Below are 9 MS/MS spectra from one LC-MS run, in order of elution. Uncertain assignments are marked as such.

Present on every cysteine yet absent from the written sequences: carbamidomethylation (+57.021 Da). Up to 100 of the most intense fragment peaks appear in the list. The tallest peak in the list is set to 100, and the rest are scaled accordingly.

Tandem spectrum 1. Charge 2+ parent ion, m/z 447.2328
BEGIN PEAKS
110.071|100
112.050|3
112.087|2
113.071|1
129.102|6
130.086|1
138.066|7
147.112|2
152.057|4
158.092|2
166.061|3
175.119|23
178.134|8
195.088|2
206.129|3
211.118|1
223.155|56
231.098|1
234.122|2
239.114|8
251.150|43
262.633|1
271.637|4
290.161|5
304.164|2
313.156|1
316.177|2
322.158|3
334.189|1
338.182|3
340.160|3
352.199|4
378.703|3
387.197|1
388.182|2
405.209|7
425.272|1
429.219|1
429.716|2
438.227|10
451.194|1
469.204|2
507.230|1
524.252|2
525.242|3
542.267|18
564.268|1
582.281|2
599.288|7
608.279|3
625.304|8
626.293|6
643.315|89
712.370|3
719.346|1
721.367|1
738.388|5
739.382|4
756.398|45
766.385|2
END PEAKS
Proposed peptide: HLTHTER (99%)
Assigned peaks: {"H immonium": 110.071, "R-NH3 immonium": 112.087, "y1-NH3": 158.092, "y1": 175.119, "TH-CO internal": 211.118, "a2": 223.155, "TE internal": 231.098, "TH internal": 239.114, "b2": 251.150, "y4-H2O²⁺": 262.633, "y4²⁺": 271.637, "y2": 304.164, "y5-H2O²⁺": 313.156, "y5²⁺": 322.158, "b3-H2O": 334.189, "THT internal": 340.160, "b3": 352.199, "y6²⁺": 378.703, "y3-H2O": 387.197, "y3-NH3": 388.182, "y3": 405.209, "parent-H2O²⁺": 438.227, "THTE internal": 469.204, "y4-H2O": 524.252, "y4-NH3": 525.242, "y4": 542.267, "y5-H2O": 625.304, "y5-NH3": 626.293, "y5": 643.315, "b6": 719.346, "y6-H2O": 738.388, "y6": 756.398}

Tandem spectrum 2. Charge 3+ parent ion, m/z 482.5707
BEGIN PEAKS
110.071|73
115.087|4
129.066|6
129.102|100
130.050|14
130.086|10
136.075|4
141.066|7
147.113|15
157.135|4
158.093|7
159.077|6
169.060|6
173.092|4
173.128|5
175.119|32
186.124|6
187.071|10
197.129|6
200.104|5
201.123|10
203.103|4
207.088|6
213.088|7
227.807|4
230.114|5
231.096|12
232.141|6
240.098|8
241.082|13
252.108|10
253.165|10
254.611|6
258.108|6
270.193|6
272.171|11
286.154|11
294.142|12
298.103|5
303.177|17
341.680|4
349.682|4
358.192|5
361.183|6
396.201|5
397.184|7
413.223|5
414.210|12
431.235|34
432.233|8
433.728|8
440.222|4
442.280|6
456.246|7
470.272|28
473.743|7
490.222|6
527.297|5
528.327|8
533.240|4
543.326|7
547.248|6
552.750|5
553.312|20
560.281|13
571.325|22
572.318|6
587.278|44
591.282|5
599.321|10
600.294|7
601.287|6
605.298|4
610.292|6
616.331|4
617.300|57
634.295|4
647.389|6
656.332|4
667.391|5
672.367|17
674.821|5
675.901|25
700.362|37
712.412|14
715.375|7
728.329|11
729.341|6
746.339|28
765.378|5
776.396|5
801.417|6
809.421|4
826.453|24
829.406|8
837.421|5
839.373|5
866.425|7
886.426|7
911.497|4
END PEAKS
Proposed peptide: LRAETEQ(deam)GEQQR (99%)
Protein match: Plectin (Plec, Q9QXS1)
Assigned peaks: {"y1-NH3": 158.093, "y1": 175.119, "b2-NH3": 253.165, "b2": 270.193, "y2-NH3": 286.154, "y2": 303.177, "b6-H2O²⁺": 341.680, "y3-H2O": 413.223, "y3-NH3": 414.210, "y3": 431.235, "a4": 442.280, "b4": 470.272, "a5": 543.326, "b5-H2O": 553.312, "y4": 560.281, "b5": 571.325, "y5": 617.300, "a6": 672.367, "b6": 700.362, "y6-H2O": 728.329, "y6": 746.339, "b7": 829.406, "b8": 886.426}

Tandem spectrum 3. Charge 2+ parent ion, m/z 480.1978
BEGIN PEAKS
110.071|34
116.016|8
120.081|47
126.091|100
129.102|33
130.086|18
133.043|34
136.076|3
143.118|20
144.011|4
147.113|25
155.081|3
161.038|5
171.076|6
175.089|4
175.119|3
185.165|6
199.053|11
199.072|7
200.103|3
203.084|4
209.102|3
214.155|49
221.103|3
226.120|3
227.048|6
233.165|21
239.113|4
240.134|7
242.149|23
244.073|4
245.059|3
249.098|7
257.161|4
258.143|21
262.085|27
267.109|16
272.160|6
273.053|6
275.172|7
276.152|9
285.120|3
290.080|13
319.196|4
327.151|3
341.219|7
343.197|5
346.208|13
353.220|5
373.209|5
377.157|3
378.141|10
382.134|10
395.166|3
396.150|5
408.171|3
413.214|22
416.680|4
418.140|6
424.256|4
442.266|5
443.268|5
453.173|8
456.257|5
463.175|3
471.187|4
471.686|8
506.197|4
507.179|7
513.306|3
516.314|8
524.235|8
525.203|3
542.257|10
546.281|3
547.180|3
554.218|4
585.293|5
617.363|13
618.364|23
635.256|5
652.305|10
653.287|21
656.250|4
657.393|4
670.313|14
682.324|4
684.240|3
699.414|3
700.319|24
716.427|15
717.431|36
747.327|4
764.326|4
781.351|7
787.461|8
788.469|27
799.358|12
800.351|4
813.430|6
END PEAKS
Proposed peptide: CEQEHEK (99%)
Protein match: Heat shock protein 105 kDa (Hsph1, Q61699)
Assigned peaks: {"H immonium": 110.071, "y1-H2O": 129.102, "y1-NH3": 130.086, "a1": 133.043, "y1": 147.113, "y2-H2O": 258.143, "a2": 262.085, "y2": 276.152, "b2": 290.080, "y5-NH3²⁺": 327.151, "QEH-H2O internal": 377.157, "EHE-H2O internal": 378.141, "QEH internal": 395.166, "EHE internal": 396.150, "y3": 413.214, "b3": 418.140, "parent-NH3²⁺": 471.686, "y4": 542.257, "b4": 547.180, "y5-H2O": 652.305, "y5-NH3": 653.287, "a5": 656.250, "y5": 670.313, "b5": 684.240, "y6-H2O": 781.351, "y6": 799.358}

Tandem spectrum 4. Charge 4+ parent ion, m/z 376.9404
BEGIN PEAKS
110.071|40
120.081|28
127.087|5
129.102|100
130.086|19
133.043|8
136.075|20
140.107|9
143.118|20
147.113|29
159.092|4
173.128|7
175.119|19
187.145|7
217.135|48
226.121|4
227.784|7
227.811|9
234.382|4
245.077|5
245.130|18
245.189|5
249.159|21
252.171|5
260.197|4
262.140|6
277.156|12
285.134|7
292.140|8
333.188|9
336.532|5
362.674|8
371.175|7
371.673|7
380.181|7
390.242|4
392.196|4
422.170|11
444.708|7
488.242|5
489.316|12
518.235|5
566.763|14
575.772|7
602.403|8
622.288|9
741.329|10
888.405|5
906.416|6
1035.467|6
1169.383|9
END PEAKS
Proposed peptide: no reliable match

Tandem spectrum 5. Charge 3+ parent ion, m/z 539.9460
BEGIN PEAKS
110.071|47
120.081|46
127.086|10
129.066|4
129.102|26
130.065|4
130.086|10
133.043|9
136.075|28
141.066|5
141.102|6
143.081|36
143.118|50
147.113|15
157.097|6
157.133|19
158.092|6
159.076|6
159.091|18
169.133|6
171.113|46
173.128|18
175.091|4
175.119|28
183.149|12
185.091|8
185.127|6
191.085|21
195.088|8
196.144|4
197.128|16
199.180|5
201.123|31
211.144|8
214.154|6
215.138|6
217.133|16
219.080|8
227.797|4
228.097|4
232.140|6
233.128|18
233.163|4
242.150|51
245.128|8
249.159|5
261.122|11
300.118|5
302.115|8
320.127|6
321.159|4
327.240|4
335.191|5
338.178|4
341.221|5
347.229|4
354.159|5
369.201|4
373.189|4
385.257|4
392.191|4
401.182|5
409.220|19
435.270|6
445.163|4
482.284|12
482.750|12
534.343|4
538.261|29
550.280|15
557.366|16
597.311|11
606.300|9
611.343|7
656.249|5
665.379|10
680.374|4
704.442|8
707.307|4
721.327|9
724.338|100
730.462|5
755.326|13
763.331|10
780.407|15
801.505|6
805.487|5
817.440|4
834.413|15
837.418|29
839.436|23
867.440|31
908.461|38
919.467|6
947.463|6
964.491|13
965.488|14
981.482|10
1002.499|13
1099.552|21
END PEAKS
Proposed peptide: SMTVVPYLEDLHGR selected as M+1 (90%)
Assigned peaks: {"H immonium": 110.071, "Y immonium": 136.075, "y1-NH3": 158.092, "y1": 175.119, "a2": 191.085, "b2": 219.080, "y2": 232.140, "b3-H2O": 302.115, "b3": 320.127, "y3": 369.201, "b4-H2O": 401.182, "y4": 482.284, "y9²⁺": 550.280, "y5": 597.311, "y7": 839.436, "y8": 1002.499, "y9": 1099.552}

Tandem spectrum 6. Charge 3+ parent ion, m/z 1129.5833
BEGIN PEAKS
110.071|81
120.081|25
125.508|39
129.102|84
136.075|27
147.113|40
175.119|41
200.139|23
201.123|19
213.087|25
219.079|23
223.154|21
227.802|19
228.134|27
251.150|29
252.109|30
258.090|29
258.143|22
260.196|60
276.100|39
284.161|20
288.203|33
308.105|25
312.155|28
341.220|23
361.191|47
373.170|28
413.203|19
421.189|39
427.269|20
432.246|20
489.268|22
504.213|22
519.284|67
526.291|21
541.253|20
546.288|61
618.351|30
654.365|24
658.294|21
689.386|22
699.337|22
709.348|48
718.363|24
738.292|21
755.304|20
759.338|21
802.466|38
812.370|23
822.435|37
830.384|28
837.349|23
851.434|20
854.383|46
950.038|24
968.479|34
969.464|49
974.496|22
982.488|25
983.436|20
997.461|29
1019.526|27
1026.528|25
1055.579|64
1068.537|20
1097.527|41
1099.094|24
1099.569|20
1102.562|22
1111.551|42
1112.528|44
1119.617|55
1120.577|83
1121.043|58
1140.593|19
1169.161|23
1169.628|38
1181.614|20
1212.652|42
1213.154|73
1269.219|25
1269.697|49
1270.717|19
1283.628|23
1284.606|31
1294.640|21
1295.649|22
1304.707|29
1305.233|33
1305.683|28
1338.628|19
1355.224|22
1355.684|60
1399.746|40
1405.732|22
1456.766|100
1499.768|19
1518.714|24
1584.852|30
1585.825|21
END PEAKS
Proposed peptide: MSGIDATTALSVGAPDVTLKGPSLQGDLAVSGDIK selected as M+2 (99%)
Protein match: AHNAK nucleoprotein (Ahnak, E9Q616)
Assigned peaks: {"y1-H2O": 129.102, "y1": 147.113, "b2": 219.079, "VGA internal": 228.134, "b3-H2O": 258.090, "SGI internal": 258.143, "y2": 260.196, "b3": 276.100, "PDV internal": 312.155, "SGID internal": 373.170, "PDVT internal": 413.203, "y4": 432.246, "b5": 504.213, "y5": 519.284, "PDVTL internal": 526.291, "y6": 618.351, "b7-H2O": 658.294, "y7": 689.386, "b8-H2O": 759.338, "y8": 802.466, "b9-H2O": 830.384, "y21²⁺": 1055.579, "y11": 1102.562, "y23²⁺": 1119.617, "y25²⁺": 1212.652, "y25²⁺+i": 1213.154, "y26²⁺": 1269.219, "b27-NH3²⁺": 1283.628, "y27²⁺": 1304.707, "y28²⁺": 1355.224, "y14": 1399.746, "y15": 1456.766, "y16": 1584.852}

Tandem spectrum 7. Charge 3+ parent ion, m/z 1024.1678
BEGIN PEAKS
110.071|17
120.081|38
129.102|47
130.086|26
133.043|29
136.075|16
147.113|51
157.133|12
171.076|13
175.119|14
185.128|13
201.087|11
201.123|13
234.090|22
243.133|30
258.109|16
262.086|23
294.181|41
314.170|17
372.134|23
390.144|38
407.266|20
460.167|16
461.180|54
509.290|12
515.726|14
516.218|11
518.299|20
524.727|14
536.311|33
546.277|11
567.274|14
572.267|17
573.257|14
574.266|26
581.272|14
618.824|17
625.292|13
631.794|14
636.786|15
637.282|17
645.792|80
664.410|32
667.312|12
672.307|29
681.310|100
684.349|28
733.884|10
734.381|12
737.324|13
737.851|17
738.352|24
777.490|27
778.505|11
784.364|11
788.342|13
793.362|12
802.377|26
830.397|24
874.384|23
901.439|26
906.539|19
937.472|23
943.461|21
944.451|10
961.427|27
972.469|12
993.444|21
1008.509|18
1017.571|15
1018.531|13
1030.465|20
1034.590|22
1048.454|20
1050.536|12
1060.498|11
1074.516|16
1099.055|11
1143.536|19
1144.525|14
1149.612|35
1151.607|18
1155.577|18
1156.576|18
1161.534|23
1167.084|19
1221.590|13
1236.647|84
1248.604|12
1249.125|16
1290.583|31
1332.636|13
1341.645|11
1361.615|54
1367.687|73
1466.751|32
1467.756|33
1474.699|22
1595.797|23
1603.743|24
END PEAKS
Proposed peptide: CTQALYHSSIEALEVMSDQELKELFK selected as M+1 (99%)
Protein match: Tyrosine--tRNA ligase, mitochondrial (Yars2, Q8BYL4)
Assigned peaks: {"H immonium": 110.071, "F immonium": 120.081, "y1-H2O": 129.102, "y1-NH3": 130.086, "a1": 133.043, "Y immonium": 136.075, "y1": 147.113, "AL-CO internal": 157.133, "AL internal": 185.128, "EA internal": 201.087, "SI internal": 201.123, "a2": 234.090, "IE internal": 243.133, "QE internal": 258.109, "b2": 262.086, "y2": 294.181, "IEA internal": 314.170, "b3-H2O": 372.134, "b3": 390.144, "y3": 407.266, "SDQE internal": 460.167, "b4": 461.180, "y8-NH3²⁺": 509.290, "b9-H2O²⁺": 515.726, "b9-NH3²⁺": 516.218, "y4-H2O": 518.299, "b9²⁺": 524.727, "y4": 536.311, "b10-H2O²⁺": 572.267, "b5": 574.266, "b10²⁺": 581.272, "y10²⁺": 618.824, "b11-H2O²⁺": 636.786, "b11-NH3²⁺": 637.282, "b11²⁺": 645.792, "y5": 664.410, "b12-H2O²⁺": 672.307, "b12²⁺": 681.310, "y11²⁺": 684.349, "y12²⁺": 733.884, "y12²⁺+i": 734.381, "b6": 737.324, "b13²⁺": 737.851, "b13²⁺+i": 738.352, "y6": 777.490, "b14-H2O²⁺": 793.362, "b14²⁺": 802.377, "b7": 874.384, "y7": 906.539, "b8": 961.427, "y8-NH3": 1017.571, "y8": 1034.590, "b9": 1048.454, "b10-H2O": 1143.536, "b10-NH3": 1144.525, "y9": 1149.612, "b10": 1161.534, "y20²⁺": 1167.084, "y10": 1236.647, "y21²⁺": 1248.604, "b11": 1290.583, "b12": 1361.615, "y11": 1367.687, "y12": 1466.751, "y12+i": 1467.756, "b13": 1474.699, "y13": 1595.797, "b14": 1603.743}

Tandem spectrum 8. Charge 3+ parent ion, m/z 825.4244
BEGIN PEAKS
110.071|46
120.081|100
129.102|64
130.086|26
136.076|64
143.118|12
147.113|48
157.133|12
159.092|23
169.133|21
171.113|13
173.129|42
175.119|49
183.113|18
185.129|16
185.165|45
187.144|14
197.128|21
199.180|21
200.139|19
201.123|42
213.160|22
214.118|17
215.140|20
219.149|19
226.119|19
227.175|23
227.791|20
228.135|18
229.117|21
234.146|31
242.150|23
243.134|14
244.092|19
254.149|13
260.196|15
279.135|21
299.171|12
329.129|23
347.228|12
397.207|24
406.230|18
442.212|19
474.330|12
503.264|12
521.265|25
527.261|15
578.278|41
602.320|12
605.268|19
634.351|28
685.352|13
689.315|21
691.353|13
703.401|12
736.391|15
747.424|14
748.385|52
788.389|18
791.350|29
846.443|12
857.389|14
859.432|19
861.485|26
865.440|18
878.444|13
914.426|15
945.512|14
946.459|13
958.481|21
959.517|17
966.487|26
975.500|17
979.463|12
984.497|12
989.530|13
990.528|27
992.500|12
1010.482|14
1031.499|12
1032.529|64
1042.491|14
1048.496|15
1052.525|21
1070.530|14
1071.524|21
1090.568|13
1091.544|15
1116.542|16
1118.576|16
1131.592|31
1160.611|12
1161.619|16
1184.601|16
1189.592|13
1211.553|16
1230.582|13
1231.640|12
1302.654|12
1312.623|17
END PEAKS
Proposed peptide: LVSDDLDSSLANLVGNLGIGN(deam)GTTK (98%)
Protein match: Phosphatidylinositol-binding clathrin assembly protein (Picalm, Q7M6Y3)
Assigned peaks: {"y1-H2O": 129.102, "y1-NH3": 130.086, "y1": 147.113, "a2": 185.165, "b2": 213.160, "GIG internal": 228.135, "LAN internal": 299.171, "b4-H2O": 397.207, "y4": 406.230, "y6": 578.278, "y7": 691.353, "y8": 748.385, "y10-NH3": 958.481, "y10": 975.500, "y11": 1032.529, "b11": 1116.542, "y12": 1131.592, "b12": 1230.582}

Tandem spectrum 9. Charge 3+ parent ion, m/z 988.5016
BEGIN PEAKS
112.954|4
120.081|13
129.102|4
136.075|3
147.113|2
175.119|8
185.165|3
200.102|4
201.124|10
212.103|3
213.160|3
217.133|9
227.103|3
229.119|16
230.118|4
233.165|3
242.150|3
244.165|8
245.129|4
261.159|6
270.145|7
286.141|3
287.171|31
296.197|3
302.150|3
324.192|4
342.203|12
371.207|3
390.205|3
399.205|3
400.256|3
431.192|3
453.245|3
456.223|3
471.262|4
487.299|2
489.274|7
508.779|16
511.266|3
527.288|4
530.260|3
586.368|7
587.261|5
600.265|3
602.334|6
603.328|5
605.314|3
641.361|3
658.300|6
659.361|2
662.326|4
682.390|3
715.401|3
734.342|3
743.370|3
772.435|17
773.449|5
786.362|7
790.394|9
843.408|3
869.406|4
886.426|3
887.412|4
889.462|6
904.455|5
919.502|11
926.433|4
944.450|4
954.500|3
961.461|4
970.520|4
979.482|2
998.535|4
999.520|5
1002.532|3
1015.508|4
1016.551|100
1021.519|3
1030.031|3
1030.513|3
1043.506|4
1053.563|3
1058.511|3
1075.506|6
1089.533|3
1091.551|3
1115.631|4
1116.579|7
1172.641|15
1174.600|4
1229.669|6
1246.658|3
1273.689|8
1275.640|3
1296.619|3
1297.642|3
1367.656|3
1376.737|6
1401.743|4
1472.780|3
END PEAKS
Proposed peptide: EVLFLGMNPGPFGMAQTGVPFGEVNVVR selected as M+1 (95%)
Protein match: Single-strand selective monofunctional uracil DNA glycosylase (Smug1, Q6P5C5)
Assigned peaks: {"F immonium": 120.081, "y1": 175.119, "VL-CO internal": 185.165, "AQ internal": 200.102, "a2": 201.124, "NP internal": 212.103, "VL internal": 213.160, "PF-CO internal": 217.133, "b2": 229.119, "LF-CO internal": 233.165, "PF internal": 245.129, "LF internal": 261.159, "GEV internal": 286.141, "GPF internal": 302.150, "b3-H2O": 324.192, "b3": 342.203, "PGPF internal": 399.205, "PFGE internal": 431.192, "PGPFG internal": 456.223, "b4-H2O": 471.262, "y4": 487.299, "b4": 489.274, "y9²⁺": 508.779, "PFGEV internal": 530.260, "y5": 586.368, "PGPFGM internal": 587.261, "b6-H2O": 641.361, "y6": 715.401, "y7": 772.435, "b8": 904.455, "y8": 919.502, "y9-H2O": 998.535, "y9-NH3": 999.520, "y9": 1016.551, "y20-NH3²⁺": 1021.519, "y20²⁺": 1030.031, "y10": 1115.631, "y11": 1172.641, "y12": 1273.689, "y13": 1401.743, "y14": 1472.780}

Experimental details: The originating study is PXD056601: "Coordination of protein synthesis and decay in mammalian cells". organism=Mus musculus. Digestion protease: trypsin. Tandem mass spectra were obtained on Orbitrap Exploris 480 by means of HCD fragmentation.